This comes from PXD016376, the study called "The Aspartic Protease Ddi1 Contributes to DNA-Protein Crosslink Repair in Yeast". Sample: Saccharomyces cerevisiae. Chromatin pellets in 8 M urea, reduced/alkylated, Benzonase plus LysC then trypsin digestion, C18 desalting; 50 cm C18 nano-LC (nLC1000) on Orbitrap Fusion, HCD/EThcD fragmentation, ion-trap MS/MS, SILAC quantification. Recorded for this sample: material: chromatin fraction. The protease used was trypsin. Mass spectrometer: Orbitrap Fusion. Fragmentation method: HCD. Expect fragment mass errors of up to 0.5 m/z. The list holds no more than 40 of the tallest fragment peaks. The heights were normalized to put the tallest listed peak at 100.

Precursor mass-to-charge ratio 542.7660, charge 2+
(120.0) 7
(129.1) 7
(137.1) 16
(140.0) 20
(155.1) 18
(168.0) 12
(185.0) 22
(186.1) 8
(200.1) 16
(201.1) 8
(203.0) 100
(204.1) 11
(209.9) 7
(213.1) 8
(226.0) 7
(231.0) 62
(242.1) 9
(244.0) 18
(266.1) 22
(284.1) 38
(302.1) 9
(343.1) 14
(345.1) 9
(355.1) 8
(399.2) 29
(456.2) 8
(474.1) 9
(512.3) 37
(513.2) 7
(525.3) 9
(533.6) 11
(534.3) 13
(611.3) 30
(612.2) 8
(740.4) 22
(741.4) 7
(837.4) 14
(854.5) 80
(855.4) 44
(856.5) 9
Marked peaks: 155.1 [y1], 284.1 [y2], 399.2 [y3], 512.3 [y4], 611.3 [y5], 740.4 [y6], 854.5 [y7], 231.0 [b2], 345.1 [b3], 474.1 [b4], 137.1 [y1-H2O], 266.1 [y2-H2O], 837.4 [y7-NH3], 213.1 [b2-H2O], 456.2 [b4-H2O], 203.0 [a2], 533.6 [precursor-H2O(2+)], 513.2 [y4 iso1], 612.2 [y5 iso1], 741.4 [y6 iso1], 855.4 [y7 iso1]
Sequence: TENEVLDEK[Label:13C(6)15N(2)]
Chance of being right: 0.99
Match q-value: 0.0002; Source protein: Ribosome biogenesis protein MAK21 (MAK21, Q12176); Residues: 544-552; Organism: Saccharomyces cerevisiae; Precursor neutral mass: 1083.517 Da